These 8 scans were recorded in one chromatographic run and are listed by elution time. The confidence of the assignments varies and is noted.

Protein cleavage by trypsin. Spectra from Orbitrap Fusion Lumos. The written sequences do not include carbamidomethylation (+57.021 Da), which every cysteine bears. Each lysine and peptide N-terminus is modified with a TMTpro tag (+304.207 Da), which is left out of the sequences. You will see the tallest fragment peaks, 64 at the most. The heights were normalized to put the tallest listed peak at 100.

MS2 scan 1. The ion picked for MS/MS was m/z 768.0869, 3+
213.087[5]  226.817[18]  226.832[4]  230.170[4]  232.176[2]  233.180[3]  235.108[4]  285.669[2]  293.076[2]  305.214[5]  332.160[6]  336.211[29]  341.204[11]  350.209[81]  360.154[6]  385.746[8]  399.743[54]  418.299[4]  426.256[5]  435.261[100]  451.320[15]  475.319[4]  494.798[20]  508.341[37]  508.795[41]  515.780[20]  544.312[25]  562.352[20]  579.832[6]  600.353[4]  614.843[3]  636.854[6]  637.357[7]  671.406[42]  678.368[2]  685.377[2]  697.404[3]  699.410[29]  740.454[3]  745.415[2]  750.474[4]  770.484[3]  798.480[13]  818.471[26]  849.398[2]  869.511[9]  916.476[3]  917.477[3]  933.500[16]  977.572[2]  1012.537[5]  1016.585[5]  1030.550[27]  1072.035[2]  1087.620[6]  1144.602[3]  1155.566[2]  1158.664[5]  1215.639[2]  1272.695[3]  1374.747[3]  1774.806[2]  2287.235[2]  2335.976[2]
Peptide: LGSHVAFAANPN(+0.98)FYGK
Estimated probability: 99%
Next best: none
Annotation:
213.087[5](int PN(+0.98))  226.817[18](unassigned)  226.832[4](unassigned)  230.170[4](unassigned)  232.176[2](unassigned)  233.180[3](unassigned)  235.108[4](unassigned)  285.669[2](unassigned)  293.076[2](unassigned)  305.214[5](intact tag)  332.160[6](unassigned)  336.211[29](unassigned)  341.204[11](b4-H2O²⁺)  350.209[81](b4²⁺)  360.154[6](int PN(+0.98)F)  385.746[8](unassigned)  399.743[54](b5²⁺)  418.299[4](b1)  426.256[5](b6-H2O²⁺)  435.261[100](b6²⁺)  451.320[15](y1)  475.319[4](b2)  494.798[20](unassigned)  508.341[37](y2)  508.795[41](b7²⁺)  515.780[20](y6²⁺)  544.312[25](b8²⁺)  562.352[20](b3)  579.832[6](b9²⁺)  600.353[4](unassigned)  614.843[3](unassigned)  636.854[6](b10²⁺)  637.357[7](b10²⁺ M+1)  671.406[42](y3)  678.368[2](unassigned)  685.377[2](b11²⁺)  697.404[3](unassigned)  699.410[29](b4)  740.454[3](unassigned)  745.415[2](unassigned)  750.474[4](unassigned)  770.484[3](a5)  798.480[13](b5)  818.471[26](y4)  849.398[2](unassigned)  869.511[9](b6)  916.476[3](y5-NH3)  917.477[3](y5-NH3 M+1)  933.500[16](y5)  977.572[2](unassigned)  1012.537[5](unassigned)  1016.585[5](b7)  1030.550[27](y6)  1072.035[2](unassigned)  1087.620[6](b8)  1144.602[3](y7)  1155.566[2](unassigned)  1158.664[5](b9)  1215.639[2](y8)  1272.695[3](b10)  1374.747[3](unassigned)  1774.806[2](unassigned)  2287.235[2](unassigned)  2335.976[2](unassigned)

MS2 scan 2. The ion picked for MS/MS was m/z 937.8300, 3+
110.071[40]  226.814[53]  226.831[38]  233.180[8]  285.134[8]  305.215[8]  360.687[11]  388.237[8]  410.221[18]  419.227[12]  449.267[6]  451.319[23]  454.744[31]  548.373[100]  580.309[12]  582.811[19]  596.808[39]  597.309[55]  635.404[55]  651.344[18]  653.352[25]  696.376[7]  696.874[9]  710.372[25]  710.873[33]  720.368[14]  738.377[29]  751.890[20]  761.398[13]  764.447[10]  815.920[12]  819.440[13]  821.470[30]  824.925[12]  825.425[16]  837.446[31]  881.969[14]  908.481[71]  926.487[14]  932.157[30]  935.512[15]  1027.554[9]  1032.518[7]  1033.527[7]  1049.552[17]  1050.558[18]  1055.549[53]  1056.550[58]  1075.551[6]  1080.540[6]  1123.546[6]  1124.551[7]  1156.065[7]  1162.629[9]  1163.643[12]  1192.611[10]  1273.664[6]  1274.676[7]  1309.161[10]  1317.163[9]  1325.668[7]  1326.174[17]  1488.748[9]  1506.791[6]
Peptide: GSMASVAFHLNTQLNNGESPK with an M+1 precursor
Estimated probability: 98%
Next best: none
Annotation:
110.071[40](H immonium)  226.814[53](unassigned)  226.831[38](unassigned)  233.180[8](unassigned)  285.134[8](int FH)  305.215[8](intact tag)  360.687[11](unassigned)  388.237[8](unassigned)  410.221[18](unassigned)  419.227[12](unassigned)  449.267[6](b2)  451.319[23](y1)  454.744[31](unassigned)  548.373[100](y2)  580.309[12](b3)  582.811[19](unassigned)  596.808[39](b9²⁺)  597.309[55](b9²⁺ M+1)  635.404[55](y3)  651.344[18](b4)  653.352[25](b10²⁺)  696.376[7](y10²⁺)  696.874[9](y10²⁺ M+1)  710.372[25](b11²⁺)  710.873[33](b11²⁺ M+1)  720.368[14](b5-H2O)  738.377[29](b5)  751.890[20](b12-H2O²⁺)  761.398[13](unassigned)  764.447[10](y4)  815.920[12](b13-H2O²⁺)  819.440[13](b6-H2O)  821.470[30](y5)  824.925[12](b13²⁺)  825.425[16](b13²⁺ M+1)  837.446[31](b6)  881.969[14](unassigned)  908.481[71](b7)  926.487[14](unassigned)  932.157[30](unassigned)  935.512[15](y6)  1027.554[9](a8)  1032.518[7](y7-NH3)  1033.527[7](y7-NH3 M+1)  1049.552[17](y7)  1050.558[18](y7 M+1)  1055.549[53](b8)  1056.550[58](b8 M+1)  1075.551[6](unassigned)  1080.540[6](unassigned)  1123.546[6](b19-NH3²⁺)  1124.551[7](unassigned)  1156.065[7](unassigned)  1162.629[9](y8)  1163.643[12](unassigned)  1192.611[10](b9)  1273.664[6](y9-NH3)  1274.676[7](y9-NH3 M+1)  1309.161[10](unassigned)  1317.163[9](unassigned)  1325.668[7](unassigned)  1326.174[17](unassigned)  1488.748[9](y11-NH3)  1506.791[6](unassigned)

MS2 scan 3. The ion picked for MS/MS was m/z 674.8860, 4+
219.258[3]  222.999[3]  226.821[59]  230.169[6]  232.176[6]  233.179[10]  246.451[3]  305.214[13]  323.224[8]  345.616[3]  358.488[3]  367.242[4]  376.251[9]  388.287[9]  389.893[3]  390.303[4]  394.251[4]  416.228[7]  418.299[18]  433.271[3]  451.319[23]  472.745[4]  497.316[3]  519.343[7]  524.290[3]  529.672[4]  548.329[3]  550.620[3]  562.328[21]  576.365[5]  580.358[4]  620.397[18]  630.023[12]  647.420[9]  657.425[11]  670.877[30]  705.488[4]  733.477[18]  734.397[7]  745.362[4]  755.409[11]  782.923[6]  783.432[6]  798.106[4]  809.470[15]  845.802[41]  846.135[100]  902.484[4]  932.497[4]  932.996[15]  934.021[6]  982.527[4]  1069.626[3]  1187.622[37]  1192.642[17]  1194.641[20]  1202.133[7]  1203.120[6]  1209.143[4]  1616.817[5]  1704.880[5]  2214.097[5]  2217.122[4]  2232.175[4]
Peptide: LTTLVSNVADKDTQEK plus a sodium ion in place of a proton (+21.982 Da), site not determined
Estimated probability: 90%
Next best: none
Annotation:
219.258[3](unassigned)  222.999[3](unassigned)  226.821[59](unassigned)  230.169[6](unassigned)  232.176[6](unassigned)  233.179[10](unassigned)  246.451[3](unassigned)  305.214[13](intact tag)  323.224[8](unassigned)  345.616[3](unassigned)  358.488[3](unassigned)  367.242[4](unassigned)  376.251[9](unassigned)  388.287[9](unassigned)  389.893[3](unassigned)  390.303[4](a1)  394.251[4](unassigned)  416.228[7](unassigned)  418.299[18](b1)  433.271[3](unassigned)  451.319[23](y1)  472.745[4](unassigned)  497.316[3](unassigned)  519.343[7](b2)  524.290[3](unassigned)  529.672[4](unassigned)  548.329[3](unassigned)  550.620[3](unassigned)  562.328[21](unassigned)  576.365[5](unassigned)  580.358[4](y2)  620.397[18](b3)  630.023[12](unassigned)  647.420[9](unassigned)  657.425[11](unassigned)  670.877[30](unassigned)  705.488[4](unassigned)  733.477[18](b4)  734.397[7](unassigned)  745.362[4](unassigned)  755.409[11](unassigned)  782.923[6](y8²⁺)  783.432[6](y8²⁺ M+1)  798.106[4](unassigned)  809.470[15](y4)  845.802[41](unassigned)  846.135[100](unassigned)  902.484[4](unassigned)  932.497[4](unassigned)  932.996[15](y11²⁺)  934.021[6](unassigned)  982.527[4](y12²⁺)  1069.626[3](unassigned)  1187.622[37](unassigned)  1192.642[17](unassigned)  1194.641[20](unassigned)  1202.133[7](unassigned)  1203.120[6](unassigned)  1209.143[4](unassigned)  1616.817[5](unassigned)  1704.880[5](unassigned)  2214.097[5](unassigned)  2217.122[4](unassigned)  2232.175[4](unassigned)

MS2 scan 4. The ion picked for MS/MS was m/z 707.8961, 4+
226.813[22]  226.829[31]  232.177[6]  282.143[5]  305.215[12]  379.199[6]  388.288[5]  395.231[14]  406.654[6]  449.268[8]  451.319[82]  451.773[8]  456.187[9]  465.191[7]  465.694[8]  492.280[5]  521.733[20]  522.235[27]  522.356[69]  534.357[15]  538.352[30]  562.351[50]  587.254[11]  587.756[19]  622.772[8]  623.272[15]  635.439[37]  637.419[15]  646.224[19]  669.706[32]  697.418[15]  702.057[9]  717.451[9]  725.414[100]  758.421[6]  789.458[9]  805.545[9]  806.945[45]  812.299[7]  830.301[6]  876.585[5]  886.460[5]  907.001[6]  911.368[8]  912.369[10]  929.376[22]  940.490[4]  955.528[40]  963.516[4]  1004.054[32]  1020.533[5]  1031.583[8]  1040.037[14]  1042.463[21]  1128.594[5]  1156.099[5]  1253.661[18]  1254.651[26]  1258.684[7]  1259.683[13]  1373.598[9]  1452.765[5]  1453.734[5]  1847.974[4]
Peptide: SGLYPPPSLPSGLGTEAAGIVSK with a sodium ion in place of a proton (+21.982 Da); the site is not settled
Estimated probability: 90%
Next best: none
Annotation:
226.813[22](unassigned)  226.829[31](unassigned)  232.177[6](unassigned)  282.143[5](int PPS)  305.215[12](intact tag)  379.199[6](int PPPS)  388.288[5](unassigned)  395.231[14](int PPSL)  406.654[6](unassigned)  449.268[8](b2)  451.319[82](y1)  451.773[8](unassigned)  456.187[9](unassigned)  465.191[7](unassigned)  465.694[8](unassigned)  492.280[5](int PPPSL)  521.733[20](unassigned)  522.235[27](unassigned)  522.356[69](unassigned)  534.357[15](a3)  538.352[30](y2)  562.351[50](b3)  587.254[11](unassigned)  587.756[19](unassigned)  622.772[8](unassigned)  623.272[15](unassigned)  635.439[37](unassigned)  637.419[15](y3)  646.224[19](unassigned)  669.706[32](unassigned)  697.418[15](a4)  702.057[9](unassigned)  717.451[9](unassigned)  725.414[100](b4)  758.421[6](y13²⁺)  789.458[9](unassigned)  805.545[9](unassigned)  806.945[45](y14²⁺)  812.299[7](unassigned)  830.301[6](unassigned)  876.585[5](unassigned)  886.460[5](unassigned)  907.001[6](y16²⁺)  911.368[8](unassigned)  912.369[10](unassigned)  929.376[22](unassigned)  940.490[4](unassigned)  955.528[40](y17²⁺)  963.516[4](unassigned)  1004.054[32](y18²⁺)  1020.533[5](unassigned)  1031.583[8](unassigned)  1040.037[14](unassigned)  1042.463[21](unassigned)  1128.594[5](unassigned)  1156.099[5](unassigned)  1253.661[18](unassigned)  1254.651[26](unassigned)  1258.684[7](y10)  1259.683[13](unassigned)  1373.598[9](unassigned)  1452.765[5](unassigned)  1453.734[5](unassigned)  1847.974[4](unassigned)

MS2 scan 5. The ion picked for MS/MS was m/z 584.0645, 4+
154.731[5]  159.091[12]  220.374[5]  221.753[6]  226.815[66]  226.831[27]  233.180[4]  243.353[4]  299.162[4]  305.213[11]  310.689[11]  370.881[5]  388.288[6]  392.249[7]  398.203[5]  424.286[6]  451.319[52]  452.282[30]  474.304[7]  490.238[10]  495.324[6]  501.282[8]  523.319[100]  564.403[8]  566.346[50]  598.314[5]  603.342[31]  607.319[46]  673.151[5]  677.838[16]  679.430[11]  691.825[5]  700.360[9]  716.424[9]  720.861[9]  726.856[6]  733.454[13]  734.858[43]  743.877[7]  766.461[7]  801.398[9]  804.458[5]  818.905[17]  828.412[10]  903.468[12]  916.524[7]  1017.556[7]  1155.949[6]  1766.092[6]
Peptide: FAPLNSWPDNVSLDK with a sodium ion in place of a proton (+21.982 Da) (unlocalised)
Estimated probability: 90%
Next best: none
Annotation:
154.731[5](unassigned)  159.091[12](W immonium)  220.374[5](unassigned)  221.753[6](unassigned)  226.815[66](unassigned)  226.831[27](unassigned)  233.180[4](unassigned)  243.353[4](unassigned)  299.162[4](unassigned)  305.213[11](intact tag)  310.689[11](unassigned)  370.881[5](unassigned)  388.288[6](unassigned)  392.249[7](unassigned)  398.203[5](unassigned)  424.286[6](a1)  451.319[52](y1)  452.282[30](b1)  474.304[7](unassigned)  490.238[10](unassigned)  495.324[6](a2)  501.282[8](unassigned)  523.319[100](b2)  564.403[8](unassigned)  566.346[50](y2)  598.314[5](y8-H2O²⁺)  603.342[31](unassigned)  607.319[46](y8²⁺)  673.151[5](unassigned)  677.838[16](unassigned)  679.430[11](y3)  691.825[5](unassigned)  700.360[9](y9²⁺)  716.424[9](unassigned)  720.861[9](unassigned)  726.856[6](unassigned)  733.454[13](b4)  734.858[43](unassigned)  743.877[7](y10²⁺)  766.461[7](y4)  801.398[9](unassigned)  804.458[5](unassigned)  818.905[17](unassigned)  828.412[10](unassigned)  903.468[12](unassigned)  916.524[7](b6-H2O)  1017.556[7](unassigned)  1155.949[6](unassigned)  1766.092[6](unassigned)

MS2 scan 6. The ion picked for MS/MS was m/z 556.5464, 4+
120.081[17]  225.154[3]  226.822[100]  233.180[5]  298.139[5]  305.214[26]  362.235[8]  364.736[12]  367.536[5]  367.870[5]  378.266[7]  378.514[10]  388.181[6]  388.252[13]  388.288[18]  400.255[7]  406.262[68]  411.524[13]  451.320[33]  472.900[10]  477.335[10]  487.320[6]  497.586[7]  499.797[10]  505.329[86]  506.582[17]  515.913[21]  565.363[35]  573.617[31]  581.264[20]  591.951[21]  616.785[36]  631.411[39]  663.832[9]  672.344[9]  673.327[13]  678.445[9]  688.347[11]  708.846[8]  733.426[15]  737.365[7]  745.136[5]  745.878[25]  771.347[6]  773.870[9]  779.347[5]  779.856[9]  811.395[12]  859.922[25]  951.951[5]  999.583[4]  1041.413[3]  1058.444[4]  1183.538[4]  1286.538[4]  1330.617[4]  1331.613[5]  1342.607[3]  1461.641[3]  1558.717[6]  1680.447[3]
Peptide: TVPMFNEALAELNK plus a calcium ion in place of two protons (+37.947 Da), site not determined
Estimated probability: 90%
Next best: none
Annotation:
120.081[17](F immonium)  225.154[3](unassigned)  226.822[100](unassigned)  233.180[5](unassigned)  298.139[5](unassigned)  305.214[26](intact tag)  362.235[8](unassigned)  364.736[12](unassigned)  367.536[5](unassigned)  367.870[5](unassigned)  378.266[7](a1)  378.514[10](unassigned)  388.181[6](unassigned)  388.252[13](unassigned)  388.288[18](unassigned)  400.255[7](unassigned)  406.262[68](b1)  411.524[13](unassigned)  451.320[33](y1)  472.900[10](unassigned)  477.335[10](a2)  487.320[6](b2-H2O)  497.586[7](unassigned)  499.797[10](unassigned)  505.329[86](b2)  506.582[17](unassigned)  515.913[21](unassigned)  565.363[35](y2)  573.617[31](unassigned)  581.264[20](unassigned)  591.951[21](unassigned)  616.785[36](unassigned)  631.411[39](unassigned)  663.832[9](y9-NH3²⁺)  672.344[9](y9²⁺)  673.327[13](unassigned)  678.445[9](y3)  688.347[11](unassigned)  708.846[8](unassigned)  733.426[15](b4)  737.365[7](y10-NH3²⁺)  745.136[5](unassigned)  745.878[25](y10²⁺)  771.347[6](unassigned)  773.870[9](unassigned)  779.347[5](unassigned)  779.856[9](unassigned)  811.395[12](y11²⁺)  859.922[25](y12²⁺)  951.951[5](unassigned)  999.583[4](unassigned)  1041.413[3](unassigned)  1058.444[4](unassigned)  1183.538[4](unassigned)  1286.538[4](unassigned)  1330.617[4](unassigned)  1331.613[5](unassigned)  1342.607[3](unassigned)  1461.641[3](unassigned)  1558.717[6](unassigned)  1680.447[3](unassigned)

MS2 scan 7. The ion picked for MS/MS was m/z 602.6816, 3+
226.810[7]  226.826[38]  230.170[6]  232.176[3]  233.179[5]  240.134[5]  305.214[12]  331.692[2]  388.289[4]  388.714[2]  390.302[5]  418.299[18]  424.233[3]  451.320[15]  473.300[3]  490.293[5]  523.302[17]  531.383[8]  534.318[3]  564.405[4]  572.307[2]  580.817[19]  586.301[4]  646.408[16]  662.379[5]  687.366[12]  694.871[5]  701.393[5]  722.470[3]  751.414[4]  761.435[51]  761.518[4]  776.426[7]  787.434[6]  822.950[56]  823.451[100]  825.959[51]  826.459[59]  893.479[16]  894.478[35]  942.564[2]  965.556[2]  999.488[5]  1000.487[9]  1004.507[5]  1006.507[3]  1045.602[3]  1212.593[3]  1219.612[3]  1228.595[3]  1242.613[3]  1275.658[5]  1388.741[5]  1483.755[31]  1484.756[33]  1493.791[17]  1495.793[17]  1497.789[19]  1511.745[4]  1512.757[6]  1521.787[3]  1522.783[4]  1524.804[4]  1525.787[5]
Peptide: no reliable match

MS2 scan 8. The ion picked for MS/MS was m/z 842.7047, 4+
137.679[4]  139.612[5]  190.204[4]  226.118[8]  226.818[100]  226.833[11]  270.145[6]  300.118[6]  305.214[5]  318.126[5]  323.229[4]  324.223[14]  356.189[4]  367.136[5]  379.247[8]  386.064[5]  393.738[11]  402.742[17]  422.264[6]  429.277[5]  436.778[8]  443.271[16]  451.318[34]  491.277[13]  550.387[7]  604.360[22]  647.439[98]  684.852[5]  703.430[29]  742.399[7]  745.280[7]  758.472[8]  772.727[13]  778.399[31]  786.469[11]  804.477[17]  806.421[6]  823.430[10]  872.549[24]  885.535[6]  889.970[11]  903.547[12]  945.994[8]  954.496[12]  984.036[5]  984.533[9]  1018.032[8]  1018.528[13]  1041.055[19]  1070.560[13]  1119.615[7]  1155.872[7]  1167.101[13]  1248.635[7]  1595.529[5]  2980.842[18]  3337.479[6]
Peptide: GELVTVSETLQQILENHDYPQPVK and a sodium ion in place of a proton (+21.982 Da), position not fixed by the fragments
Estimated probability: 90%
Next best: none
Annotation:
137.679[4](unassigned)  139.612[5](unassigned)  190.204[4](unassigned)  226.118[8](int PQ)  226.818[100](unassigned)  226.833[11](unassigned)  270.145[6](unassigned)  300.118[6](int SET-H2O)  305.214[5](intact tag)  318.126[5](int SET)  323.229[4](unassigned)  324.223[14](y3²⁺)  356.189[4](unassigned)  367.136[5](int NHD)  379.247[8](unassigned)  386.064[5](unassigned)  393.738[11](unassigned)  402.742[17](unassigned)  422.264[6](unassigned)  429.277[5](unassigned)  436.778[8](y5²⁺)  443.271[16](unassigned)  451.318[34](y1)  491.277[13](b2)  550.387[7](y2)  604.360[22](b3)  647.439[98](y3)  684.852[5](unassigned)  703.430[29](b4)  742.399[7](unassigned)  745.280[7](unassigned)  758.472[8](y4-NH3)  772.727[13](unassigned)  778.399[31](unassigned)  786.469[11](b5-H2O)  804.477[17](b5)  806.421[6](unassigned)  823.430[10](unassigned)  872.549[24](y5)  885.535[6](b6-H2O)  889.970[11](y12²⁺)  903.547[12](b6)  945.994[8](unassigned)  954.496[12](unassigned)  984.036[5](unassigned)  984.533[9](unassigned)  1018.032[8](y14²⁺)  1018.528[13](y14²⁺ M+1)  1041.055[19](unassigned)  1070.560[13](unassigned)  1119.615[7](b8)  1155.872[7](unassigned)  1167.101[13](b18²⁺)  1248.635[7](b19²⁺)  1595.529[5](unassigned)  2980.842[18](unassigned)  3337.479[6](unassigned)